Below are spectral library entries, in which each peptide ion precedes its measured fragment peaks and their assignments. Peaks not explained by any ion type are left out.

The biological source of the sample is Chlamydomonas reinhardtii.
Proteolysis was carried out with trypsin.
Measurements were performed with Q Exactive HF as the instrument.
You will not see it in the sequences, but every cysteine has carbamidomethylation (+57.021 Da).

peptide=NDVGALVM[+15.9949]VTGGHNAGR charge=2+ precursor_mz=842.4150
(230.077,101) (b2); (329.147,84) (b3); (386.166,51) (b4); (457.202,122) (b5); (553.264,105) (b6-NH3); (668.322,242) (y7)
(751.363,140) (y8-H2O); (769.371,647) (y8); (868.439,239) (y9); (951.471,884) (y10-CH4SO); (1015.460,382) (y10); (1050.540,840) (y11-CH4SO)
(1114.548,490) (y11); (1163.634,586) (y12-CH4SO); (1291.691,1000) (y14-CH4SO)
Est. probability: 99%